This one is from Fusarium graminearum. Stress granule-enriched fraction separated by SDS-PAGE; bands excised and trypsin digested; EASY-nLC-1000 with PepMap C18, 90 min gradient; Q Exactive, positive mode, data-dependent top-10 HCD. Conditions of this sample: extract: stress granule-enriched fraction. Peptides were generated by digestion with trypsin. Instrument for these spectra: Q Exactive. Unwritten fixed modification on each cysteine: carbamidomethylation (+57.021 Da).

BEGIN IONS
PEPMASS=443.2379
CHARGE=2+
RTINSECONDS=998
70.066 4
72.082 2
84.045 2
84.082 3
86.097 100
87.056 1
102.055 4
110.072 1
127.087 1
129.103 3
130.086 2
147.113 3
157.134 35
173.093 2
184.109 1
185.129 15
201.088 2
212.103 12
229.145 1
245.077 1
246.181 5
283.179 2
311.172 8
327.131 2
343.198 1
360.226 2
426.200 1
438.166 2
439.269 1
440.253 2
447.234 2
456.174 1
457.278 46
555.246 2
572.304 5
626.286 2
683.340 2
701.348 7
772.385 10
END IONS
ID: LAEDPNVK (confidence 99%)
Modified residues: none | Error: +1.0 ppm | Intensity explained: 96% | Cleavages seen: 7 of 7 | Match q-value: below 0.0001 | Neutral mass: 884.461 Da | Order not fixed by the main ion series: none
Peak assignments: 70.066 imm. P; 72.082 imm. V; 84.045 imm. E-H2O; 84.082 imm. K-NH3; 86.097 imm. L/I; 87.056 imm. N; 102.055 imm. E; 129.103 y1-H2O; 130.086 y1-NH3; 147.113 y1; 157.134 a2; 173.093 internal-AE-CO; 184.109 internal-PN-CO; 185.129 b2; 201.088 internal-AE; 212.103 internal-PN; 229.145 y4²⁺; 245.077 internal-ED; 246.181 y2; 311.172 internal-PNV; 327.131 internal-DPN; 343.198 y3-NH3; 360.226 y3; 426.200 internal-DPNV; 439.269 y4-H2O; 440.253 y4-NH3; 456.174 internal-EDPN; 457.278 y4; 572.304 y5; 683.340 y6-H2O; 701.348 y6; 772.385 y7